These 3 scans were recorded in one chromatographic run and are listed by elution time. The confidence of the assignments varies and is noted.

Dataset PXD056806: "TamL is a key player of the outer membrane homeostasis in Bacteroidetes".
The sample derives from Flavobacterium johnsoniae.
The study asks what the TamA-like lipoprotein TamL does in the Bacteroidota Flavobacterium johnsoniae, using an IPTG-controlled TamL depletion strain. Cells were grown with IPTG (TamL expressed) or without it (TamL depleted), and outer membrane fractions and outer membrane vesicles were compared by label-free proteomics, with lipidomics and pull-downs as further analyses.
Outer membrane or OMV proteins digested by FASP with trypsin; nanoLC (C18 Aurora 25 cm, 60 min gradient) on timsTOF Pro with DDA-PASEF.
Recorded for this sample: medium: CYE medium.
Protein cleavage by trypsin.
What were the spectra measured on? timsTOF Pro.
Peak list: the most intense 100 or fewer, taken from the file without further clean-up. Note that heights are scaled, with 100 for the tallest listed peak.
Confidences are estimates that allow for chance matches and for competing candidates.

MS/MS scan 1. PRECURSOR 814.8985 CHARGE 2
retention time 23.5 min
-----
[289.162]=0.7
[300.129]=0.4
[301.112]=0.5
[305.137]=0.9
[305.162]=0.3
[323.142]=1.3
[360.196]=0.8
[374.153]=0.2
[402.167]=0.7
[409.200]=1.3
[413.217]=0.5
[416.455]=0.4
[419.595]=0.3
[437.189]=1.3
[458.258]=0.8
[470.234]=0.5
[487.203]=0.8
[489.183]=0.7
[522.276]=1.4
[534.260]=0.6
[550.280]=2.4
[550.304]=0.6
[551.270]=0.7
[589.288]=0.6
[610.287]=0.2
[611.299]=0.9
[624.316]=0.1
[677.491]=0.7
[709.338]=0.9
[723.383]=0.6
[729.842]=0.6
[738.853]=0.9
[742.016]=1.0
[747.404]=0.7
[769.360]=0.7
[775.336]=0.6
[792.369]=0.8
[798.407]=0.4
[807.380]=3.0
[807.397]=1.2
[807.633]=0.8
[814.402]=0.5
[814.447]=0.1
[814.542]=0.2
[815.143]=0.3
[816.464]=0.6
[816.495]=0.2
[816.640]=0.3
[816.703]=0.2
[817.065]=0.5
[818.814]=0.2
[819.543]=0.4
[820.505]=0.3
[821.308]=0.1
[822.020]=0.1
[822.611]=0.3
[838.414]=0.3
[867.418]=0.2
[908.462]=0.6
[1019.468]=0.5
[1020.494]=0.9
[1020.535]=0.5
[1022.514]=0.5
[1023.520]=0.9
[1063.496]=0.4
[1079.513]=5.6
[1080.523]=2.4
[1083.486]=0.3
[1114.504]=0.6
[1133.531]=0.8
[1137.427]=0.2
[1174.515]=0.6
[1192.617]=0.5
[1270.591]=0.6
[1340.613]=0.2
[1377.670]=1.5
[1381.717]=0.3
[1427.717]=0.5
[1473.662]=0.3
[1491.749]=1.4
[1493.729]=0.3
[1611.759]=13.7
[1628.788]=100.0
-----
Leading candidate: HNANLGNANIYSANR [highly likely, 90%]
Calculated monoisotopic mass: 1627.7815 Da
Error: +0.6 ppm
Share of listed intensity explained: 72%
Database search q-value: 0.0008
Protein: Porin (SAMN05444388_101124, A0A1M5FVJ1)
Precursor neutral mass: 1627.782 Da
Assignments: 289.162 -> y_2 | 305.137 -> b_3-H2O | 323.142 -> b_3 | 360.196 -> y_3 | 437.189 -> b_4 | 522.276 -> a_5 | 550.280 -> b_5 | 589.288 -> b_6-H2O | 610.287 -> y_5 | 723.383 -> y_6 | 775.336 -> b_8-NH3 | 792.369 -> b_8 | 908.462 -> y_8 | 1022.514 -> y_9 | 1079.513 -> y_10 | 1080.523 -> y_10+i | 1192.617 -> y_11 | 1340.613 -> b_13 | 1377.670 -> y_13 | 1491.749 -> y_14 | 1628.788 -> p

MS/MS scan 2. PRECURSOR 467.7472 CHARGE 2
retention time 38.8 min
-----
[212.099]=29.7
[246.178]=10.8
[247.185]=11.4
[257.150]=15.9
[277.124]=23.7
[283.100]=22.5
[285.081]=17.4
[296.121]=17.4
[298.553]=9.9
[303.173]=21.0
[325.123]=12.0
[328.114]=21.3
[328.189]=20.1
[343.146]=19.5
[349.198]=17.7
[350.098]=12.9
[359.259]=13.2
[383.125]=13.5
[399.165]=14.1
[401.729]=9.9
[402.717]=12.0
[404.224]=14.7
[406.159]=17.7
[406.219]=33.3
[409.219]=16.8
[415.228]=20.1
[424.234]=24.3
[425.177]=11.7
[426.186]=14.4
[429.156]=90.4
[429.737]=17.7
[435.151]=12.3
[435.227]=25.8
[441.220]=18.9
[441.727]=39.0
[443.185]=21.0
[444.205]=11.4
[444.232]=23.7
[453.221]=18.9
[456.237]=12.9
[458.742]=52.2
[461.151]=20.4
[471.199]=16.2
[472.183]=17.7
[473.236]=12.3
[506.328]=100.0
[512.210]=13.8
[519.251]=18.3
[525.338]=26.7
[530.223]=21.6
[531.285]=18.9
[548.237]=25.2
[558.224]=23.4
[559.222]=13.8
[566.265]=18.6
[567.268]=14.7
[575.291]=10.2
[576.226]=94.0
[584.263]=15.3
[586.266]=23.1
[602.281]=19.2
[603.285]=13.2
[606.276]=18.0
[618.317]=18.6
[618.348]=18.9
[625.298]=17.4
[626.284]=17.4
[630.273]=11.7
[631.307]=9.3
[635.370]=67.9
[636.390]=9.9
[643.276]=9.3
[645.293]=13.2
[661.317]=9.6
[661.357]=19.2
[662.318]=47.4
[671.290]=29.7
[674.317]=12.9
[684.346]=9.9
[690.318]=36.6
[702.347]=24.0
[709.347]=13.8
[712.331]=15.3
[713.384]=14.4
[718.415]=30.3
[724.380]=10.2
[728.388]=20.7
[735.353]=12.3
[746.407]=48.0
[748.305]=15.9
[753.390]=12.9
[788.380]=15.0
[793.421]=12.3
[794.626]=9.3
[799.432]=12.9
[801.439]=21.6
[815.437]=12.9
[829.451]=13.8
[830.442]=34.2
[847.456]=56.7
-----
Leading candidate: SET(-h2o)EFLVK [more likely than not, 75%] / S(-h2o)ETEFLVK [less likely, 10%] / SE(-h2o)TEFLVK [less likely, 5%]
Too few site-determining ions to place the modification firmly.
Protein: Hypothetical lipoprotein (Fjoh_3417, A5FEE3)
Precursor neutral mass: 933.480 Da
Assignments (first sequence): 246.178 -> y_2 | 359.259 -> y_3 | 415.228 -> y_7-H2O^2 | 424.234 -> y_7^2 | 429.156 -> b_4 | 458.742 -> p-H2O^2 | 473.236 -> int. T(-h2o)EFL | 506.328 -> y_4 | 558.224 -> b_5-H2O | 576.226 -> b_5 | 618.348 -> y_5-NH3 | 635.370 -> y_5 | 671.290 -> b_6-H2O | 718.415 -> y_6 | 788.380 -> b_7 | 829.451 -> y_7-H2O | 830.442 -> y_7-NH3 | 847.456 -> y_7

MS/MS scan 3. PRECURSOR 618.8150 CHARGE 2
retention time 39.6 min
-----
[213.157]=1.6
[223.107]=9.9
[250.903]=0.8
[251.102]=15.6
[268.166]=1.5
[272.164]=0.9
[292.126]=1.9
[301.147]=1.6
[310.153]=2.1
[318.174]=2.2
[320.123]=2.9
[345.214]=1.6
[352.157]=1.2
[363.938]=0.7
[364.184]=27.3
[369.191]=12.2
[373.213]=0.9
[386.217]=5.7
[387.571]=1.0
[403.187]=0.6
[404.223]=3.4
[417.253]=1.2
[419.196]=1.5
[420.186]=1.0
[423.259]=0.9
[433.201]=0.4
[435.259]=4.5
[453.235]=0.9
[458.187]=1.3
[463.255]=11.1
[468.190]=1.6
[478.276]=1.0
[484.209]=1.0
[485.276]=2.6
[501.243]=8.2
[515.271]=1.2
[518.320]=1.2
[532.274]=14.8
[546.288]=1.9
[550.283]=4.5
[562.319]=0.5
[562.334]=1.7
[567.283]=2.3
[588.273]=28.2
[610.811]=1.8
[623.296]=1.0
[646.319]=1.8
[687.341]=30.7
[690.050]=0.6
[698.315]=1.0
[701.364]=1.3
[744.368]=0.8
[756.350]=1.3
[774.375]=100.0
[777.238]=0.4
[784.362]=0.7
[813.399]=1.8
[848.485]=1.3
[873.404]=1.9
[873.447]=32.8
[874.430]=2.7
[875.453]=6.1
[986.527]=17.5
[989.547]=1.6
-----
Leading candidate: SYLVSVSDNPR [almost certain, 99%]
Calculated monoisotopic mass: 1235.6146 Da
Error: +0.7 ppm
Share of listed intensity explained: 82%
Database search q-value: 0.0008
Protein: Outer membrane receptor proteins, mostly Fe transport (SAMN05444388_101690, A0A1M5H4G5)
Precursor neutral mass: 1235.615 Da
Assignments: 223.107 -> a_2 | 251.102 -> b_2 | 364.184 -> b_3 | 369.191 -> y_3-NH3 | 386.217 -> y_3 | 435.259 -> a_4 | 463.255 -> b_4 | 484.209 -> y_4-NH3 | 501.243 -> y_4 | 532.274 -> b_5-H2O | 550.283 -> b_5 | 588.273 -> y_5 | 687.341 -> y_6 | 756.350 -> y_7-H2O | 774.375 -> y_7 | 873.447 -> y_8 | 986.527 -> y_9